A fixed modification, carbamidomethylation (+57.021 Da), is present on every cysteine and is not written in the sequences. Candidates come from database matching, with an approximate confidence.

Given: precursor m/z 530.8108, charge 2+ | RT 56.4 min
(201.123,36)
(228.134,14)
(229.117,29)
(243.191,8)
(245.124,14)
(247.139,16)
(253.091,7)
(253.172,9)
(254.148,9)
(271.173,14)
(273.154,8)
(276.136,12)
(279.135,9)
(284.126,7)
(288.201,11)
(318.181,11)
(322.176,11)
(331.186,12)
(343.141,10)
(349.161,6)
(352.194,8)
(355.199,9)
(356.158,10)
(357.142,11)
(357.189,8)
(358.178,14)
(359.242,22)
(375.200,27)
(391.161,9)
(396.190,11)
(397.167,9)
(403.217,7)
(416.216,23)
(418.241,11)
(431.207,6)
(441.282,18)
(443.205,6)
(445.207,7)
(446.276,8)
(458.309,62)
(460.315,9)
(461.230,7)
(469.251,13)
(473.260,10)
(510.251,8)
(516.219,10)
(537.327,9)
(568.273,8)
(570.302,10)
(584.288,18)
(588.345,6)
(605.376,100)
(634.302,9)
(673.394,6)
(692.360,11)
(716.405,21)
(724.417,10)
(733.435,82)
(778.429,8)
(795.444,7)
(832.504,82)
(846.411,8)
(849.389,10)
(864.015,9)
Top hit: DIVQFVALR - 0.99
Formula: C49H81N13O13
Monoisotopic mass: 1059.6077 Da
Explained intensity: 54%
Annotation:
(201.123,36) = a2
(228.134,14) = internal-VQ
(229.117,29) = b2
(243.191,8) = unassigned
(245.124,14) = unassigned
(247.139,16) = unassigned
(253.091,7) = unassigned
(253.172,9) = unassigned
(254.148,9) = unassigned
(271.173,14) = y2-17
(273.154,8) = unassigned
(276.136,12) = internal-QF
(279.135,9) = unassigned
(284.126,7) = unassigned
(288.201,11) = y2
(318.181,11) = internal-FVA
(322.176,11) = unassigned
(331.186,12) = unassigned
(343.141,10) = unassigned
(349.161,6) = unassigned
(352.194,8) = unassigned
(355.199,9) = unassigned
(356.158,10) = unassigned
(357.142,11) = unassigned
(357.189,8) = unassigned
(358.178,14) = unassigned
(359.242,22) = y3
(375.200,27) = internal-VQF
(391.161,9) = unassigned
(396.190,11) = unassigned
(397.167,9) = unassigned
(403.217,7) = unassigned
(416.216,23) = unassigned
(418.241,11) = unassigned
(431.207,6) = unassigned
(441.282,18) = y4-17
(443.205,6) = unassigned
(445.207,7) = unassigned
(446.276,8) = unassigned
(458.309,62) = y4
(460.315,9) = unassigned
(461.230,7) = unassigned
(469.251,13) = unassigned
(473.260,10) = unassigned
(510.251,8) = unassigned
(516.219,10) = unassigned
(537.327,9) = unassigned
(568.273,8) = unassigned
(570.302,10) = unassigned
(584.288,18) = unassigned
(588.345,6) = y5-17
(605.376,100) = y5
(634.302,9) = unassigned
(673.394,6) = unassigned
(692.360,11) = unassigned
(716.405,21) = y6-17
(724.417,10) = unassigned
(733.435,82) = y6
(778.429,8) = unassigned
(795.444,7) = unassigned
(832.504,82) = y7
(846.411,8) = unassigned
(849.389,10) = unassigned
(864.015,9) = unassigned

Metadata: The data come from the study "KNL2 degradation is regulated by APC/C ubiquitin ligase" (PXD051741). Derived from Arabidopsis thaliana. enzyme=trypsin. The instrument was maXis.